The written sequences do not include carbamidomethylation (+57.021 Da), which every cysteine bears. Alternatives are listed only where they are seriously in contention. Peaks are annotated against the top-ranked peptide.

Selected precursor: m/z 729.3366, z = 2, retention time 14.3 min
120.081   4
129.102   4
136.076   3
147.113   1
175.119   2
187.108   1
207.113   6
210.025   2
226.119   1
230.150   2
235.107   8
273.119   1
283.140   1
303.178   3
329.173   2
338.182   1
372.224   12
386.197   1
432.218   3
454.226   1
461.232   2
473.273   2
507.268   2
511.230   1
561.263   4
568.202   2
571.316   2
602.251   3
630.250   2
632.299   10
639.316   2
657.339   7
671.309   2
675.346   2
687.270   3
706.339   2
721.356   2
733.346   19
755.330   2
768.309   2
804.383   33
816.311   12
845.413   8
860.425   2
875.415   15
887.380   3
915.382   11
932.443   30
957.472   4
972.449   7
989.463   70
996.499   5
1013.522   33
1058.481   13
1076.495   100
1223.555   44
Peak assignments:
175.12	y1 +R
303.18	y2 +Q
432.22	y3 +E
561.26	y4 +E
632.30	y5 +A
733.35	y6 +T
804.38	y7 +A
875.42	y8 +A
932.44	y9 +G
989.46	y10 +G
1076.50	y11 +S
1223.56	y12 +F
235.11	b2 +YA
1058.48	y11-H2O
207.11	a2
273.12	internal-SGGA
120.08	imm F
136.08	imm Y
Candidates:
1. YAFSGGAATAEEQR	confident
Share of listed intensity explained: 71%

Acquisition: Sample: Polytomella sp. SAG 198.80. Sample conditions: strain: SAG 198.80; material: cells; medium: HBP medium with butyrate (1 gC/L); time: exponential growth phase. Proteins were cut into peptides with trypsin. Measured on Q Exactive HF.